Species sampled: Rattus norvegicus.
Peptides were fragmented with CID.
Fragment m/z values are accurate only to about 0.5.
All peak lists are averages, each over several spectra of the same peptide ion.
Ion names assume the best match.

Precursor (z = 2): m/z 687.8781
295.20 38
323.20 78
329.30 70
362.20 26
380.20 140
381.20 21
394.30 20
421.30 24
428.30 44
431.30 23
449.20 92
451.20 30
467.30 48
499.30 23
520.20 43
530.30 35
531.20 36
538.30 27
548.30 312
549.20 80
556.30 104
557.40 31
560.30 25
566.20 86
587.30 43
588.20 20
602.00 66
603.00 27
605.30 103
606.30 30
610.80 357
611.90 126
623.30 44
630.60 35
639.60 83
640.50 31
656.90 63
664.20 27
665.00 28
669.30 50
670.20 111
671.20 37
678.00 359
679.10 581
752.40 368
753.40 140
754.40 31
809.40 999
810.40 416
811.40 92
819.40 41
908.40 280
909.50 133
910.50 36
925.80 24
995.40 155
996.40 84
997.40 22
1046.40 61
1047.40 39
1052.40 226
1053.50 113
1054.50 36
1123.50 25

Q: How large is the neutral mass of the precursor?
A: Multiplying (m/z − 1.00728) by 2 gives a neutral mass of 1373.742 Da.

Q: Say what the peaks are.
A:
| m/z | ion |
|---|---|
| 329.30 | y3 +GPR |
| 428.30 | y4 +V |
| 499.30 | y5 +A |
| 556.30 | y6 +G |
| 752.40 | y8 +PV |
| 809.40 | y9 +G |
| 908.40 | y10 +V |
| 995.40 | y11 +S |
| 1052.40 | y12 +G |
| 1123.50 | y13 +A |
| 610.80 | y14(2+) +P |
| 639.60 | y15(2+) +G |
| 323.20 | b4 |
| 380.20 | b5 +G |
| 467.30 | b6 +S |
| 566.20 | b7 +V |
| 623.30 | b8 +G |
| 819.40 | b10 +PV |
| 1046.40 | b13 +GAV |
| 362.20 | b5-H2O |
| 449.20 | b6-H2O |
| 548.30 | b7-H2O |
| 605.30 | b8-H2O |
| 295.20 | a4 |
| 679.10 | prec-H2O(2+) |
| 381.20 | b5 M+1 |
| 549.20 | b7-H2O M+1 |
| 557.40 | y6 M+1 |
| 606.30 | b8-H2O M+1 |
| 753.40 | y8 M+1 |
| 810.40 | y9 M+1 |
| 909.50 | y10 M+1 |
| 996.40 | y11 M+1 |
| 1047.40 | b13 M+1 |
| 1053.50 | y12 M+1 |

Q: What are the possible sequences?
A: PGPAGSVGPVGAVGPR
Assignment confidence: secure, 99%

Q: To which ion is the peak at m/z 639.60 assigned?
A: Ion: y15(2+). m/z: 639.60. Corresponds to the last 15 residues (GPAGSVGPVGAVGPR), charge 2+.

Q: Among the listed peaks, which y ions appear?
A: y3, y4, y5, y6, y8, y9, y10, y11, y12, y13, y14 and y15.

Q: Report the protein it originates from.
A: Collagen alpha-2(I) chain (Col1a2, P02466), residues 987 to 1002.

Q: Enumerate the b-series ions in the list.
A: b4, b5, b6, b7, b8, b10 and b13.